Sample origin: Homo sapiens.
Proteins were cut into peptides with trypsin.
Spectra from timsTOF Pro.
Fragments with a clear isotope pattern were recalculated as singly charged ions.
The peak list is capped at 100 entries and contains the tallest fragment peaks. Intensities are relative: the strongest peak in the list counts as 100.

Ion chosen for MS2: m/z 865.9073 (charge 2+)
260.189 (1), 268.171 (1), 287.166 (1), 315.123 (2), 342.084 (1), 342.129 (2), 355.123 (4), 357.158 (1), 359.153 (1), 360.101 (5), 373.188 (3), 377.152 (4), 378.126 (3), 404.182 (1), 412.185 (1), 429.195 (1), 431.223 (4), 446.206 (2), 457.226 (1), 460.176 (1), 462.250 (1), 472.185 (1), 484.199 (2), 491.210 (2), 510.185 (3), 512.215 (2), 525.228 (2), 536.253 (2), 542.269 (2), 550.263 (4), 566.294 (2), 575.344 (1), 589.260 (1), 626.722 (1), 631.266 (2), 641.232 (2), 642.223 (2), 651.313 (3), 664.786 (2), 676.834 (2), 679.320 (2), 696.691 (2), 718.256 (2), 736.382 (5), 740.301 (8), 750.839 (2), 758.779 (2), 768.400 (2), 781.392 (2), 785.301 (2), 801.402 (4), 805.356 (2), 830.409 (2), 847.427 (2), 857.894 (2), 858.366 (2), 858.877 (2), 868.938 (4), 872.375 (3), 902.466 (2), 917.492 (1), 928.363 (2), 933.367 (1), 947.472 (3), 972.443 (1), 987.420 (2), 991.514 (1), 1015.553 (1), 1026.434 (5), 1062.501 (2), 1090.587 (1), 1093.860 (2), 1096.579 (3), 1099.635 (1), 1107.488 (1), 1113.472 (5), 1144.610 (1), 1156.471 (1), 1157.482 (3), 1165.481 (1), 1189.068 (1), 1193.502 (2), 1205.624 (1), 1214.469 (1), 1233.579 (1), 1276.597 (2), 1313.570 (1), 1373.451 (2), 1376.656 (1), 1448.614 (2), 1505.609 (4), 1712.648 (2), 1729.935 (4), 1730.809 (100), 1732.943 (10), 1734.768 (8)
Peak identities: none made
Possible identities: no reliable match